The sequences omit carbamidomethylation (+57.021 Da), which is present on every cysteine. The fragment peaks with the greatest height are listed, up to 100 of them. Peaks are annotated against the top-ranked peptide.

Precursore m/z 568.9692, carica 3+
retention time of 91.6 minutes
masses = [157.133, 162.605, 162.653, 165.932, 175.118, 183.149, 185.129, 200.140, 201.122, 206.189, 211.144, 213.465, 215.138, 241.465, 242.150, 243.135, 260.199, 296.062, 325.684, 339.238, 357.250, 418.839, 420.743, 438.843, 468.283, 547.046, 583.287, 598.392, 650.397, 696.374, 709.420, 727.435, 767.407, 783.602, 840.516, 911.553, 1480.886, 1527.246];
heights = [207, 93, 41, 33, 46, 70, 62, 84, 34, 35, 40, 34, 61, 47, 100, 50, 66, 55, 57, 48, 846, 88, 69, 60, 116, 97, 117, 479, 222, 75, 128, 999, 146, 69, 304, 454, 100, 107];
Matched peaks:
mz,ion
260.199,y2 +LK
357.250,y3 +P
598.392,y5 +IQ
727.435,y6 +E
840.516,y7 +L
911.553,y8 +A
200.140,b2 +AK
339.238,y3-H2O
468.283,y4-NH3
709.420,y6-H2O
583.287,b6-H3PO4
696.374,b7-H3PO4
767.407,b8-H3PO4
157.133,internal-IA-CO
183.149,internal-PL-CO
185.129,internal-IA
211.144,internal-PL
215.138,internal-LE-CO
242.150,internal-IQ
243.135,internal-LE
Proposed peptide: AKT(ph)QDGIALEIQPLK
Assignment confidence: 0.99
Modifications: phosphorylation on T3; Molecular formula: C72H126N19O26P; Calculated mass: 1703.8859 Da; Precursor error: -0.1 ppm; Matched intensity: 78%; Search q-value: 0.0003; Observed mass: 1703.886 Da

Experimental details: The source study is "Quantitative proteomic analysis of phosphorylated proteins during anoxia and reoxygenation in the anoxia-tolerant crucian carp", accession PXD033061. The material is from Carassius carassius. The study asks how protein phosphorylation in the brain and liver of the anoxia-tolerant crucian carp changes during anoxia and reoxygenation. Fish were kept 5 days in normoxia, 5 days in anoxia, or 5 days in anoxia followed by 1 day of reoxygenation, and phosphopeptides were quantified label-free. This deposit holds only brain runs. Recorded for this sample: material: brain; extract: phosphopeptides (TiO2 enrichment). Digested with trypsin. Measured on Q Exactive.